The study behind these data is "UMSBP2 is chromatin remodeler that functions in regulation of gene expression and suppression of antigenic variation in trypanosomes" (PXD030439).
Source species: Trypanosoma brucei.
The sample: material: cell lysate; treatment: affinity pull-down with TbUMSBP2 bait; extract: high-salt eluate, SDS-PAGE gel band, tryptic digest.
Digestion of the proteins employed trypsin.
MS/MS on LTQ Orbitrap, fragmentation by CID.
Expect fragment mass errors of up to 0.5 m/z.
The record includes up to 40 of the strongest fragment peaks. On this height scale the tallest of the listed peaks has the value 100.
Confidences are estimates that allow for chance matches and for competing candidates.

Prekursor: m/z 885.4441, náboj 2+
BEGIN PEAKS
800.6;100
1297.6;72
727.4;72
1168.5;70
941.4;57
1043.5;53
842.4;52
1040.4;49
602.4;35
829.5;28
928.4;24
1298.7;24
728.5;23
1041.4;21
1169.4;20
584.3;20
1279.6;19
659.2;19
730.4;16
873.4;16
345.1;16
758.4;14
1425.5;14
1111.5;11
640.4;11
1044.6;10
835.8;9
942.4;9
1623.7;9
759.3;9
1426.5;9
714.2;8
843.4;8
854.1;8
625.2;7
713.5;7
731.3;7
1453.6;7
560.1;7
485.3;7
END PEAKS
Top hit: VAC(pam)KEGAVVDSSTSAFK
Posterior probability: 0.90
Elemental formula: C75H124N20O27S; Error: +4.0 ppm; Cleavages seen: 12 of 16; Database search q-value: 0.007; Neutral mass: 1768.874 Da
Explained peaks:
345.1  b3
584.3  b5-H2O
602.4  b5
640.4  y6
659.2  b6
727.4  y7
728.5  y7 13C
730.4  b7
731.3  b7 13C
800.6  y15^2
829.5  b8
835.8  y16^2
842.4  y8
843.4  y8 13C
928.4  b9
941.4  y9
942.4  y9 13C
1040.4  y10
1041.4  y10 13C
1043.5  b10
1044.6  b10 13C
1111.5  y11
1168.5  y12
1169.4  y12 13C
1279.6  y13-H2O
1297.6  y13
1298.7  y13 13C
1425.5  y14
1426.5  y14 13C
1623.7  b16